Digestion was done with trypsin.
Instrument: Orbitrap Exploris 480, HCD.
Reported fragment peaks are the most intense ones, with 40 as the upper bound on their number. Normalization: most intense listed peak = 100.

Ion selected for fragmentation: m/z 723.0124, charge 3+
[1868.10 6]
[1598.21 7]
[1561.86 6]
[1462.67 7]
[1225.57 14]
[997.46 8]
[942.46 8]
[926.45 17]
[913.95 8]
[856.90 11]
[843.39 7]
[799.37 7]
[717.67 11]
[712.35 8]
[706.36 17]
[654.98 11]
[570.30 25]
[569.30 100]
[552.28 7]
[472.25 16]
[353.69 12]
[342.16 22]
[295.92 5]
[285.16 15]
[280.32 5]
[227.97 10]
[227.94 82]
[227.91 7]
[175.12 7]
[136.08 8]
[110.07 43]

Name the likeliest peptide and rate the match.
1) FGHLDC[Propionamide]VVNNAGYHPPAER: 90%

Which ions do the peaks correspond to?
175.12 is y1, 472.25 is y4, 569.30 is y5, 285.16 is y5²⁺, 706.36 is y6, 353.69 is y6²⁺, 926.45 is y8, 1225.57 is y11, 712.35 is y13²⁺, 799.37 is y14²⁺, 856.90 is y15²⁺, 654.98 is y17³⁺, 342.16 is b3, 843.39 is b7, 942.46 is b8, 552.28 is y5-NH3, 110.07 is immonium H, 136.08 is immonium Y